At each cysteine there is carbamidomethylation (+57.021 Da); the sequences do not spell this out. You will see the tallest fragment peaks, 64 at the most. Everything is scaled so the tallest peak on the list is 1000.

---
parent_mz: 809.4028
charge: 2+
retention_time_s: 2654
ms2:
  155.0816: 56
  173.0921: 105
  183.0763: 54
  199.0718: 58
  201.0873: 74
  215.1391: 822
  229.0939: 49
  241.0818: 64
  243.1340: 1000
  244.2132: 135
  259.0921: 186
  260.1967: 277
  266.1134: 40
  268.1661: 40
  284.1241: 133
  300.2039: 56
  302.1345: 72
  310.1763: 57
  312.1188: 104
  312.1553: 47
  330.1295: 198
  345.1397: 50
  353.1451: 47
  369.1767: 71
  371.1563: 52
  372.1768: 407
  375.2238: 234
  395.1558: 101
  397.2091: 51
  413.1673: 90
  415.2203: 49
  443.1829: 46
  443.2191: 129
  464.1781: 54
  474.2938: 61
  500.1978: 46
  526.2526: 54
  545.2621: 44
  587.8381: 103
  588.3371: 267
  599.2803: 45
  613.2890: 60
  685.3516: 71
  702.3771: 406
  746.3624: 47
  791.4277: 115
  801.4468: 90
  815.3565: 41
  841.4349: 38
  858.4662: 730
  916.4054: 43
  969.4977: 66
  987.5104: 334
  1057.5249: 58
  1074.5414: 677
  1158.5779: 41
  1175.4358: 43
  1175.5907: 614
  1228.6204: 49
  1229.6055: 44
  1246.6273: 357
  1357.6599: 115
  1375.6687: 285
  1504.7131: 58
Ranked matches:
1. IEEATSEGVNNVDIK 99%
Mods: none | Chemical formula: C67H112N18O28 | Precursor error: +1.1 ppm | Matched intensity: 83% | Bonds covered: 13 of 14 | Protein match: Uncharacterized protein (EHI_188170, C4M191) | Precursor neutral mass: 1616.791 Da | Residues whose order the peaks leave open: I14-K15
Fragment annotation:
155.0816  internal AT-18
173.0921  internal AT
183.0763  internal EA-18
201.0873  internal EA
215.1391  a2
229.0939  internal NN
241.0818  internal EE-18
243.1340  b2
259.0921  internal EE
260.1967  y2
284.1241  internal EAT-18
302.1345  internal EAT
312.1188  internal EEA-18
330.1295  internal EEA
372.1768  b3
375.2238  y3
474.2938  y4
526.2526  b5-18
588.3371  y5
613.2890  b6-18
685.3516  y6-17
702.3771  y6
801.4468  y7
841.4349  y8-17
858.4662  y8
969.4977  y9-18
987.5104  y9
1057.5249  y10-17
1074.5414  y10
1175.5907  y11
1228.6204  y12-18
1229.6055  y12-17
1246.6273  y12
1357.6599  y13-18
1375.6687  y13
1504.7131  y14

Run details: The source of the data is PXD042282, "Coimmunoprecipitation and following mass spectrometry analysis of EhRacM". The analysed material came from Entamoeba histolytica HM-1:IMSS. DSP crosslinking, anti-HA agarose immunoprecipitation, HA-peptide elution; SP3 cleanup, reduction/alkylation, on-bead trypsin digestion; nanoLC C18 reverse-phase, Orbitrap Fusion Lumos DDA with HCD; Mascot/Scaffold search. Sample conditions: strain: HM-1:IMSS; material: trophozoites; genotype: empty vector (pEhEx-HA mock); treatment: DSP crosslinking; medium: BIS medium; extract: anti-HA co-immunoprecipitation eluate. The proteins had been digested by trypsin. Data acquired on Orbitrap Fusion Lumos.